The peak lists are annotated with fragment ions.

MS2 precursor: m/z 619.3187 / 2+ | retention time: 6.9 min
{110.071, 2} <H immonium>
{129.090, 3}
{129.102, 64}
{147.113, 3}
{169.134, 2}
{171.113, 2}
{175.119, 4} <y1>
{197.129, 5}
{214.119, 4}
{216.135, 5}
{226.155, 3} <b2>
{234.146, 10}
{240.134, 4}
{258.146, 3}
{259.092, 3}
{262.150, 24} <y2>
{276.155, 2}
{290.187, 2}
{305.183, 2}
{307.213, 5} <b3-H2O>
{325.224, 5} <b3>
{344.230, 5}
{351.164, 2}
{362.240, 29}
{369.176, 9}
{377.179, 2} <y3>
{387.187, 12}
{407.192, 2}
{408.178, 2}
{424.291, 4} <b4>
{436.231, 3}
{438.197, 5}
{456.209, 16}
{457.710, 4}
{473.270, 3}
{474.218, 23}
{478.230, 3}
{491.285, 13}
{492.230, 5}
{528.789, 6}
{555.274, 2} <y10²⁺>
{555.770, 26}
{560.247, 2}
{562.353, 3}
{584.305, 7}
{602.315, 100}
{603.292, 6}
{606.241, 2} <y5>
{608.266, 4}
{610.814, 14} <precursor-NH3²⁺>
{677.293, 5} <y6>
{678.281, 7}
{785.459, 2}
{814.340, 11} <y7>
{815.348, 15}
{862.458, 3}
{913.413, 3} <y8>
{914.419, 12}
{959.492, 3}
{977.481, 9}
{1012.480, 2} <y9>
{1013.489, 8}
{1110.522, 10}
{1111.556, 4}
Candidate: KPVVHANDDSR - 99%
Elemental formula: C51H84N18O18 | Mass error: +1.4 ppm | Share of listed intensity explained: 16% | Cleavages seen: 9 of 10 | Organism: Akkermansia muciniphila | Observed mass: 1236.623 Da | Stretches of unproven order: N7-D8

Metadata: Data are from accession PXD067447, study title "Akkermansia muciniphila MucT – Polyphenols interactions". Sampled organism(s): Akkermansia muciniphila ATCC BAA-835. Sample conditions: strain: MucT (ATCC BAA-835); material: cells; medium: basal medium; treatment: vehicle control; time: 21 h. The peptides come from proteins digested with trypsin. The mass spectrometer used was Orbitrap Exploris 480, with HCD as the fragmentation method.